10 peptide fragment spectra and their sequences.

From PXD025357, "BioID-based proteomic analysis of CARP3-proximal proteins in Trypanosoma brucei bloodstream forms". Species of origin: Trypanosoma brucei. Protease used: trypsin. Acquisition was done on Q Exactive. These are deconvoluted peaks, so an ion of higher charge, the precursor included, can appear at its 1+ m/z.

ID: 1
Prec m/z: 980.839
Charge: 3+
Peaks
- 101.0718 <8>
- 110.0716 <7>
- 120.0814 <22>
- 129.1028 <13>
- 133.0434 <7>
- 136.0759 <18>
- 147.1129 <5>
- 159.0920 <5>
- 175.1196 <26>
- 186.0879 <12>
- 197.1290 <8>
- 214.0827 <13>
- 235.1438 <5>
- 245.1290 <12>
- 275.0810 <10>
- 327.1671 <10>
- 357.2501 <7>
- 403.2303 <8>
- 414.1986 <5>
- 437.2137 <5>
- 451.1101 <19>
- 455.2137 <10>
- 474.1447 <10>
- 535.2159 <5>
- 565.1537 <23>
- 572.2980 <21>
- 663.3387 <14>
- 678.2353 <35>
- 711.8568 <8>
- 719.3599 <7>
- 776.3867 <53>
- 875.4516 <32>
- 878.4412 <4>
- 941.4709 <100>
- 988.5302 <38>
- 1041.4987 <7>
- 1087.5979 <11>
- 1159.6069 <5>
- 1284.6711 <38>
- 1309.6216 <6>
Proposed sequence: DSFNAIAAHEVATLVGQEVLVGFPHYR
Conf.: very likely
PTMs: none
Peak identities: 101.0718 immonium Q; 110.0716 immonium H; 120.0814 immonium F; 136.0759 immonium Y; 175.1196 y1; 186.0879 internal NA; 245.1290 internal FP; 414.1986 internal VGQE; 437.2137 internal AHEV; 455.2137 b9-H2O(2+); 535.2159 b5; 572.2980 y4; 711.8568 b14-H2O(2+); 719.3599 y5; 776.3867 y6; 875.4516 y7; 988.5302 y8; 1087.5979 y9; 1309.6216 b13-H2O

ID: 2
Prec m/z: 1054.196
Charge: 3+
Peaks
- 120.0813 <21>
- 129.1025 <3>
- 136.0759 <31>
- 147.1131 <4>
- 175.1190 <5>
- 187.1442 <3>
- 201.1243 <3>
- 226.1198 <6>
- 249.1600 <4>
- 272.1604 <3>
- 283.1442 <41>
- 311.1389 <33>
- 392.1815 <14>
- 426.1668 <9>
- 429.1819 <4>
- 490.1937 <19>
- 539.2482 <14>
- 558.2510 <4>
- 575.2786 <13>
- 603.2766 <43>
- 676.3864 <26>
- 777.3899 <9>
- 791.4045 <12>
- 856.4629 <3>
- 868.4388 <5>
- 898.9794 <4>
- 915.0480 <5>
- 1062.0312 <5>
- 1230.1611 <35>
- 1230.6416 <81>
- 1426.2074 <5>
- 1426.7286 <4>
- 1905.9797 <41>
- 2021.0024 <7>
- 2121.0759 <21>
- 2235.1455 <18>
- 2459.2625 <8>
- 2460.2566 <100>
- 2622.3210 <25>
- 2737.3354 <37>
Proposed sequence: FYIDYPQLTNAVRPGGSIYVDDGVMTLR
Conf.: very likely
PTMs: none
Peak identities: 120.0813 immonium F; 136.0759 immonium Y; 175.1190 y1; 201.1243 internal SI; 226.1198 internal PQ; 283.1442 a2; 311.1389 b2; 392.1815 internal YID; 539.2482 b4; 575.2786 internal PGGSIY; 676.3864 y6; 791.4045 y7; 868.4388 b15(2+); 1905.9797 y18; 2121.0759 y20; 2459.2625 y23; 2622.3210 y24; 2737.3354 y25

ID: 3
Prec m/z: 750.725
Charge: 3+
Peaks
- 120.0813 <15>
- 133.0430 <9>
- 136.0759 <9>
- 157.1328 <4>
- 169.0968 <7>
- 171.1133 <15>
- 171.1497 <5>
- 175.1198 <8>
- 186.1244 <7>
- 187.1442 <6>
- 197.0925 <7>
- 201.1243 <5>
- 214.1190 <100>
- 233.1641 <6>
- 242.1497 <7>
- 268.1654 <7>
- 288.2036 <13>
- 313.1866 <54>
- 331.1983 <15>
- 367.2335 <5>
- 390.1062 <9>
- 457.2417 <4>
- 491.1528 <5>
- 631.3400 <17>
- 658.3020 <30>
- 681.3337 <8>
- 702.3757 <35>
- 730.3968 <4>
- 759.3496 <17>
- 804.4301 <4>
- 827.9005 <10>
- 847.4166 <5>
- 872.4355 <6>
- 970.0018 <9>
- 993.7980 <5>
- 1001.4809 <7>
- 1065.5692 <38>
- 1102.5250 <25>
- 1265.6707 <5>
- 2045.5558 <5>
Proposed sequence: VNVVALC(+57.02)NDTVGTLISHYFK
Conf.: very likely
PTMs: carbamidomethylation on C7
Peak identities: 120.0813 immonium F; 133.0430 immonium C(cam); 136.0759 immonium Y; 171.1133 internal VA; 186.1244 a2; 197.0925 b2-NH3; 201.1243 internal TV; 214.1190 b2; 313.1866 b3; 390.1062 internal C(+57.02)ND; 457.2417 y3; 491.1528 internal C(+57.02)NDT; 681.3337 y5; 827.9005 y14(2+); 970.0018 b18-H2O(2+); 1065.5692 y9; 1265.6707 y11

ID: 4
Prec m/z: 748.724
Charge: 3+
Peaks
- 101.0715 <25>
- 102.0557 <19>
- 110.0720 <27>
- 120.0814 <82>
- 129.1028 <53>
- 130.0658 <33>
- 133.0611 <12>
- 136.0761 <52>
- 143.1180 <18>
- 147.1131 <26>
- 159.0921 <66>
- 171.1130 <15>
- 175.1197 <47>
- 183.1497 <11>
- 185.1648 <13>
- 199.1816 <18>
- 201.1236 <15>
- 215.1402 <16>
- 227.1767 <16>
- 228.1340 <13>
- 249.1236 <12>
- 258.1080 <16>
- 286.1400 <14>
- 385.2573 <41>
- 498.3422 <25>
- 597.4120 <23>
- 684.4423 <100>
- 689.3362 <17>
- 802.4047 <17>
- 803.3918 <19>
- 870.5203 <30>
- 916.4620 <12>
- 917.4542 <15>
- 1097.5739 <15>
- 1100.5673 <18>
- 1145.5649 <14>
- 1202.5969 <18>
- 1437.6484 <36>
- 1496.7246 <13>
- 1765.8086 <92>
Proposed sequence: GAIFHYNINENTWSVLPIR
Conf.: near certain
PTMs: none
Peak identities: 101.0715 a2; 102.0557 immonium E; 110.0720 immonium H; 120.0814 immonium F; 136.0761 immonium Y; 159.0921 immonium W; 175.1197 y1; 228.1340 internal NI; 385.2573 y3; 498.3422 y4; 597.4120 y5; 684.4423 y6; 689.3362 b6; 803.3918 b7; 870.5203 y7; 916.4620 b8

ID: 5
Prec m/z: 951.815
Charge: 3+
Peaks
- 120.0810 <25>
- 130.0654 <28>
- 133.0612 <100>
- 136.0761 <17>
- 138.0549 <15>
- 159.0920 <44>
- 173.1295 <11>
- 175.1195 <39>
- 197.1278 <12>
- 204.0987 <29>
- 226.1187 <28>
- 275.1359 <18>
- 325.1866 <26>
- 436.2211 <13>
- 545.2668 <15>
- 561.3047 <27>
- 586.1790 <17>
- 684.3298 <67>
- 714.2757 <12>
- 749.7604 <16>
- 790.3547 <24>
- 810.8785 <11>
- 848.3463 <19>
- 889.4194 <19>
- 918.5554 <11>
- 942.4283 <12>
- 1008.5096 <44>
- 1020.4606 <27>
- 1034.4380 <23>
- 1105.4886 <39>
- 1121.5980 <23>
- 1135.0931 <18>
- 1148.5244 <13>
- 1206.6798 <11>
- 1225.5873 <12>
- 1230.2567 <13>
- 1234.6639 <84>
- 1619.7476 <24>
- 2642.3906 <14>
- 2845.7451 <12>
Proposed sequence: TRPDDVPVQLLPQFVQMVMNGPTDR
Conf.: very likely
PTMs: none
Peak identities: 120.0810 immonium F; 175.1195 y1; 197.1278 internal VP; 226.1187 internal PQ; 325.1866 internal PVQ; 545.2668 y5; 561.3047 b10(2+); 684.3298 b6; 790.3547 y7; 889.4194 y8; 1008.5096 b9; 1020.4606 y9; 1121.5980 b10; 1135.0931 y20(2+); 1148.5244 y10; 1206.6798 a11; 1234.6639 b11; 1619.7476 y14

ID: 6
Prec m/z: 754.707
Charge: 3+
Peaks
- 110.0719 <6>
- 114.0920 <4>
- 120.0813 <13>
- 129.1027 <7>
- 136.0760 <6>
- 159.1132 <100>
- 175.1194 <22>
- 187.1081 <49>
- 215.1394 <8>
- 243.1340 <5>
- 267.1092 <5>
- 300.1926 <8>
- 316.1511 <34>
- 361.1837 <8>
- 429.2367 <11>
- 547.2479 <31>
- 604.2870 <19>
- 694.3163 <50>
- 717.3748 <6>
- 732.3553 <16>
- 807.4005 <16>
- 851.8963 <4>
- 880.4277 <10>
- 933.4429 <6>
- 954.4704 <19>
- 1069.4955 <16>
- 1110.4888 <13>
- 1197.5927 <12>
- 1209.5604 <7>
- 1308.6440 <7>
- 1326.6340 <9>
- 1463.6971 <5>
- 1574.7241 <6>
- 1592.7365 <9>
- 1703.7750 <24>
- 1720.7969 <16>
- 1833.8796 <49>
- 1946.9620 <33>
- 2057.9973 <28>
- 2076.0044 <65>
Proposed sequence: SVELLQEHEKDFLFGEADR
Conf.: near certain
PTMs: none
Peak identities: 110.0719 immonium H; 120.0813 immonium F; 159.1132 a2; 175.1194 y1; 187.1081 b2; 215.1394 internal EL-CO; 243.1340 internal EL; 267.1092 internal EH; 316.1511 b3; 361.1837 y3; 429.2367 b4; 547.2479 y5; 694.3163 y6; 732.3553 y12(2+); 807.4005 y7; 851.8963 y14-H2O(2+); 954.4704 y8; 1069.4955 y9; 1197.5927 y10; 1308.6440 b11; 1326.6340 y11; 1463.6971 y12; 1574.7241 y13-H2O; 1592.7365 y13; 1703.7750 y14-NH3; 1720.7969 y14; 1833.8796 y15; 1946.9620 y16; 2057.9973 y17-H2O; 2076.0044 y17

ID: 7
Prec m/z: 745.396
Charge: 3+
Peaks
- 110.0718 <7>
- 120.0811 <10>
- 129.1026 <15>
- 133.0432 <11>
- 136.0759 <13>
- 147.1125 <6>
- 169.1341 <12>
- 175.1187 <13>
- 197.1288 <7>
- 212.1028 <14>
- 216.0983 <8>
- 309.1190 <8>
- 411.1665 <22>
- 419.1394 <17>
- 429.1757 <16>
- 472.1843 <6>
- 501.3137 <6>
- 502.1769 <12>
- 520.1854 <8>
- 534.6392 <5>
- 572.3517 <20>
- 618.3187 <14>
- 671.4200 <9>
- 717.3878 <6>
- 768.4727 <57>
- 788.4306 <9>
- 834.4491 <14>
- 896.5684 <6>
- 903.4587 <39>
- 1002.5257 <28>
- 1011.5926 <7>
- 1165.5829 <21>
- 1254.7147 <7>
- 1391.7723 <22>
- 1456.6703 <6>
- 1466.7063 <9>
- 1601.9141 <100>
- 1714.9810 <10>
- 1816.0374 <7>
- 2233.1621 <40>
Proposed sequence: (-17.03)-QFC(+57.02)TLPLHDKDKPVAAAAIR
Conf.: near certain
PTMs: cyclisation to pyroglutamate on the N-terminus and carbamidomethylation on C3
Peak identities: 110.0718 immonium H; 120.0811 immonium F; 133.0432 immonium C(cam); 169.1341 internal PV-CO; 175.1187 y1; 197.1288 internal PV; 419.1394 b3; 501.3137 y5; 502.1769 b4-H2O; 520.1854 b4; 572.3517 y6; 671.4200 y7; 768.4727 y8; 896.5684 y9; 1011.5926 y10; 1254.7147 y12; 1391.7723 y13; 1466.7063 b12; 1601.9141 y15; 1714.9810 y16; 1816.0374 y17

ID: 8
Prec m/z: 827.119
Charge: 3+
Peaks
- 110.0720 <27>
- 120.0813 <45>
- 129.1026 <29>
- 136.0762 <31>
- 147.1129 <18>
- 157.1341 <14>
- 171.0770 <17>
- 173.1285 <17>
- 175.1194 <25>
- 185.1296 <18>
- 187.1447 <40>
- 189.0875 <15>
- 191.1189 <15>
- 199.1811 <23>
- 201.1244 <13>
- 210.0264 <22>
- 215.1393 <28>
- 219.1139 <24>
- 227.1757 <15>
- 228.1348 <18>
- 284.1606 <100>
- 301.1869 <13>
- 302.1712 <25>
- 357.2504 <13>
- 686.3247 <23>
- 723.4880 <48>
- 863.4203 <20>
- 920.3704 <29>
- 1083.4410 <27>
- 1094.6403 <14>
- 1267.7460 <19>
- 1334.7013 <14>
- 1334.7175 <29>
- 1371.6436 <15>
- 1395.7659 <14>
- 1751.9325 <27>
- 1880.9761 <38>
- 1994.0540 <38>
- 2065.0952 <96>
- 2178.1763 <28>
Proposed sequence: STLIALENLESDVNQEPIRPLK
Conf.: near certain
PTMs: none
Peak identities: 129.1026 y1-H2O; 147.1129 y1; 157.1341 internal IA-CO; 171.0770 b2-H2O; 185.1296 internal IA; 187.1447 internal TL-CO; 189.0875 b2; 199.1811 internal LI-CO; 215.1393 internal TL; 227.1757 internal LI; 228.1348 internal NL; 284.1606 b3-H2O; 302.1712 b3; 357.2504 y3; 723.4880 y6; 1094.6403 y9; 1395.7659 y12; 1751.9325 y15; 1880.9761 y16; 1994.0540 y17; 2065.0952 y18; 2178.1763 y19

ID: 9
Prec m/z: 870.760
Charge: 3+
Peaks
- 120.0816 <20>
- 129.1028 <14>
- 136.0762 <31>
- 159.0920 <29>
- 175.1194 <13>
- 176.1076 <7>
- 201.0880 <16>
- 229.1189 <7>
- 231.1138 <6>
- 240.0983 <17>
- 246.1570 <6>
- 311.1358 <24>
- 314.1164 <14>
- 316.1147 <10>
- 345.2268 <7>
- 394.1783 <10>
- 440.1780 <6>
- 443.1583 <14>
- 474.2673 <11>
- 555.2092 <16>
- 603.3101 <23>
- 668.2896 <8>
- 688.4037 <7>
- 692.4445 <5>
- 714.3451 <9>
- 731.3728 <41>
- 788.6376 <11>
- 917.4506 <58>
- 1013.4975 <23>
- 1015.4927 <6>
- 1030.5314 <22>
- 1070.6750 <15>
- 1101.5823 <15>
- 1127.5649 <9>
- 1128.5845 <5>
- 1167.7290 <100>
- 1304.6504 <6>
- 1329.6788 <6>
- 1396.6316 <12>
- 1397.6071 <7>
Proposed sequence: (-17.03)-QQAEDLQDELKDLALWQEEVAR
Conf.: near certain
PTMs: cyclisation to pyroglutamate on the N-terminus
Peak identities: 159.0920 immonium W; 175.1194 y1; 201.0880 internal AE; 229.1189 internal DL; 240.0983 b2; 246.1570 y2; 311.1358 b3; 316.1147 internal AED; 345.2268 y3; 440.1780 b4; 474.2673 y4; 555.2092 b5; 603.3101 y5; 668.2896 b6; 714.3451 y6-NH3; 731.3728 y6; 917.4506 y7; 1013.4975 y8-NH3; 1030.5314 y8; 1101.5823 y9; 1329.6788 y11; 1396.6316 b12

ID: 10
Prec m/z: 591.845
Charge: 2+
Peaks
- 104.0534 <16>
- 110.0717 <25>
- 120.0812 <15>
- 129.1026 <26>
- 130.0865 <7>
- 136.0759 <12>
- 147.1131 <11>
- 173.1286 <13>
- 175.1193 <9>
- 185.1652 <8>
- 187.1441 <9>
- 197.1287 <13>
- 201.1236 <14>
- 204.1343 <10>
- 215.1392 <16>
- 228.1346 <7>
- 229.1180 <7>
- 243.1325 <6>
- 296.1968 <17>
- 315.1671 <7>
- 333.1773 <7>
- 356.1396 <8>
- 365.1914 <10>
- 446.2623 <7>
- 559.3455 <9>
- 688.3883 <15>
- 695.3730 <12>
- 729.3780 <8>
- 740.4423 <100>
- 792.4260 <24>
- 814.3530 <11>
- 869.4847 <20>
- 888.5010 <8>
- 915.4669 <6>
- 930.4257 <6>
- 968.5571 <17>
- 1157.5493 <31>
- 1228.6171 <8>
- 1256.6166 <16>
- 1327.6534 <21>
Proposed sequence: LTVEPALANVR
Conf.: very likely
PTMs: none
Peak identities: 175.1193 y1; 187.1441 a2; 197.1287 b2-H2O; 215.1392 b2; 296.1968 b3-H2O; 740.4423 y7; 869.4847 y8; 968.5571 y9